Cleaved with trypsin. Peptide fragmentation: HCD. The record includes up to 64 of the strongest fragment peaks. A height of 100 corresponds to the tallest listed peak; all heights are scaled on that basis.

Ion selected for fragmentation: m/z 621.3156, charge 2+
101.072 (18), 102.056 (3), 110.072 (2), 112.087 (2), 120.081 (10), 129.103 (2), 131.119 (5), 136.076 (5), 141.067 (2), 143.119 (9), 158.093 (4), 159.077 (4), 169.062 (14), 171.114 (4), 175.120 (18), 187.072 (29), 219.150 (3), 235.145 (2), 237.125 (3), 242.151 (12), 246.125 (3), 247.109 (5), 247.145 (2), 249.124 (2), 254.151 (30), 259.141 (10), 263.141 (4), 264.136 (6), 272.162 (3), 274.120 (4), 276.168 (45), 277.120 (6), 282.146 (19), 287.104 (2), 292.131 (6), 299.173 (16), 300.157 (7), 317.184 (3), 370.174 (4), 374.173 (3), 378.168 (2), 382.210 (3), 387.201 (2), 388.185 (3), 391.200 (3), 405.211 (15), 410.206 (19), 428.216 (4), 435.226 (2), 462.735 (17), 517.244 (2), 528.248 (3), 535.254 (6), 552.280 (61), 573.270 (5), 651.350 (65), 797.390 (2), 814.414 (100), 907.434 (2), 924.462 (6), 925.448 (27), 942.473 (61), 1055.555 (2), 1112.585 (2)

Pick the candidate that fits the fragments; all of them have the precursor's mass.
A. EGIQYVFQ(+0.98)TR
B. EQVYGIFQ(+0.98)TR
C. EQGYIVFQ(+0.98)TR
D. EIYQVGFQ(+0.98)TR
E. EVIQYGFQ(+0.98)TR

EGIQYVFQ(+0.98)TR, option A.

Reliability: 99%
Fragment annotation: y6 at 814.414; y5 at 651.350; y7 at 942.473; y4 at 552.280; y2 at 276.168; b2 at 187.072; y7-17 at 925.448; b3-18 at 282.146; b4-18 at 410.206; imm. Q at 101.072; y1 at 175.120; y7-18(2+) at 462.735; GIQ internal at 299.173; y3 at 405.211; b2-18 at 169.062; IQ internal at 242.151; y2-17 at 259.141; imm. F at 120.081; GI-28 internal at 143.119; b3 at 300.157; QY-28 internal at 264.136; y4-17 at 535.254; y7-18 at 924.462; QY internal at 292.131; FQ(+0.98) internal at 277.120; b5-18 at 573.270; imm. Y at 136.076; b4 at 428.216; YV internal at 263.141; a2 at 159.077; GI internal at 171.114; y1-17 at 158.093; QYV internal at 391.200; a1 at 102.056; VF-28 internal at 219.150; a3 at 272.162; y3-17 at 388.185; y8 at 1055.555; VF internal at 247.145; YV-28 internal at 235.145; y9 at 1112.585; FQ(+0.98)T internal at 378.168; imm. R-17 at 112.087; y3-18 at 387.201; FQ(+0.98)-28 internal at 249.124; y6-17 at 797.390